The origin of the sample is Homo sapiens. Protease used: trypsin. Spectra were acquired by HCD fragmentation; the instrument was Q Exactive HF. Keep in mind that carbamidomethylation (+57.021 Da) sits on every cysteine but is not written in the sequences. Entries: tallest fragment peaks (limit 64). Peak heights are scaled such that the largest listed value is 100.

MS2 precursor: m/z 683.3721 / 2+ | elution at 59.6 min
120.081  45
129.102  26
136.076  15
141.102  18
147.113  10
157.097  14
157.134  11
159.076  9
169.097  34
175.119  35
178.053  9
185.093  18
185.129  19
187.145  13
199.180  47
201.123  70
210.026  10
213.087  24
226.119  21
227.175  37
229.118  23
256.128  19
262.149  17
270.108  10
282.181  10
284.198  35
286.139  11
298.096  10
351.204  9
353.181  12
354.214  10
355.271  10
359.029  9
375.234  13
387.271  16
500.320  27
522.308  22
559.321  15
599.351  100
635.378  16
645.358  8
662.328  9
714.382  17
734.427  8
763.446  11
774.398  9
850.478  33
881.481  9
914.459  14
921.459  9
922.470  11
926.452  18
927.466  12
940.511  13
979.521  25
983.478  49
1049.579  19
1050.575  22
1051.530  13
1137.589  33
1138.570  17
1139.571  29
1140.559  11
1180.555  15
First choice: ILGVGPDDPDLVR
Certainty: confident, 99%
Other possibilities: none in contention
Chemical formula: C60H100N16O20; Calculated monoisotopic mass: 1364.7300 Da; Precursor error: -0.2 ppm; Bonds covered: 8 of 12
Annotation:
175.12	y1
199.18	a2
227.18	b2
270.11	int. GPD
284.20	b3
387.27	y3
599.35	y5
714.38	y6
926.45	y8
983.48	y9
1139.57	y11
Probably co-isolated: DLGTESQIFISR [z=2] - b2 229.12, y2 262.15, b3 286.14, y3 375.23, y4 522.31, y6 763.45, y7 850.48, y8 979.52, y10 1137.59